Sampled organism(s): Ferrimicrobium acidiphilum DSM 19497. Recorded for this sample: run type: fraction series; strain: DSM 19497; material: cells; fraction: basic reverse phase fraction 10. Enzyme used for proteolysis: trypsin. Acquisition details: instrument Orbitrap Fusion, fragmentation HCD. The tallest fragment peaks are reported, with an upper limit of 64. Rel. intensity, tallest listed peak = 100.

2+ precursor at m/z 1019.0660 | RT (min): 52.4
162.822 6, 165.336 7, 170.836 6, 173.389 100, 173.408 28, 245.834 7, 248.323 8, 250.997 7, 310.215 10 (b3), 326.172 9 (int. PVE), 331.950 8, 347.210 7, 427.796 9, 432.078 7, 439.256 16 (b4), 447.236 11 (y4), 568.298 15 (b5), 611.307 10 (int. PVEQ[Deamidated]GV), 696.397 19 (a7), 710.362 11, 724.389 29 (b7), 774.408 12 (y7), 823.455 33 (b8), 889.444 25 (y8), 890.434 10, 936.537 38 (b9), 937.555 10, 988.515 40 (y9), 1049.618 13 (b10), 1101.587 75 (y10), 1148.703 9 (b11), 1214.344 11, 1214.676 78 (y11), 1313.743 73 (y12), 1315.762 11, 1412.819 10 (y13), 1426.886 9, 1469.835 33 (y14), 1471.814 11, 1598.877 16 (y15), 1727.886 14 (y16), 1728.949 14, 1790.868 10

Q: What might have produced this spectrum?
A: LPVEQ[Deamidated]GVVILVDDVIQSGR - very strong, 99%

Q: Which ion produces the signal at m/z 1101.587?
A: The annotation at m/z 1101.587 is y10, which stands for the last 10 residues (LVDDVIQSGR), charge 1+.

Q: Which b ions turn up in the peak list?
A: b3, b4, b5, b7, b8, b9, b10 and b11.